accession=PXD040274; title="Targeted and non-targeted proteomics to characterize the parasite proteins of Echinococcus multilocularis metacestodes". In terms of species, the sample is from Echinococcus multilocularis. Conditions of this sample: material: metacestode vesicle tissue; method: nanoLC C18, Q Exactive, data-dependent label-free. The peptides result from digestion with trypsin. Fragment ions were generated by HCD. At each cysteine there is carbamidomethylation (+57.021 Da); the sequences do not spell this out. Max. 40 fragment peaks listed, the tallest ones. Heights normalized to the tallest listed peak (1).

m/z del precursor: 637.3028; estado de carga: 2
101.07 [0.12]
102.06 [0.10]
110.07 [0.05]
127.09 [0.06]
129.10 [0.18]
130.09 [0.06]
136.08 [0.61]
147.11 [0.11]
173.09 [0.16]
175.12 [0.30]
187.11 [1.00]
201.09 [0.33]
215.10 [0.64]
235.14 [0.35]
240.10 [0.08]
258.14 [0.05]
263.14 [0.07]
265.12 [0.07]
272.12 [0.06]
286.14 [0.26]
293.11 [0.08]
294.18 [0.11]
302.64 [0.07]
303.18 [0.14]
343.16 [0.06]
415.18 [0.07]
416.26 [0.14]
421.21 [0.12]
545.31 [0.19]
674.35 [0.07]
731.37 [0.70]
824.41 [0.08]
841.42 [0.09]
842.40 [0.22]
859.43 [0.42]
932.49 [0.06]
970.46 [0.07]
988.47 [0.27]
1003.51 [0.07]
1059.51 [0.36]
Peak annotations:
imm Q 101.07
imm E 102.06
internal-AE-CO 173.09
y1 175.12
a2 187.11
internal-AE 201.09
b2 215.10
a3 258.14
b3 286.14
y2 303.18
b4 415.18
y3 416.26
y7-H2O++ 421.21
y4 545.31
y5 674.35
y6 731.37
y7-H2O 841.42
y7-NH3 842.40
y7 859.43
y8-H2O 970.46
y8 988.47
y9 1059.51
First choice: DVAEQGEELQR
Reliability: 0.99
Next best: n/a
Modified residues: none
Elemental formula: C51H84N16O22
Precursor mass error: -2.8 ppm
Explained intensity: 72%
Backbone bonds with an ion: 9 of 10
Protein match: Expressed protein (EmuJ_000990300, A0A068YFT6)
Location: 181-191
Taxon: Echinococcus multilocularis
Precursor neutral mass: 1272.591 Da
Residues the ladder does not order: D1-V2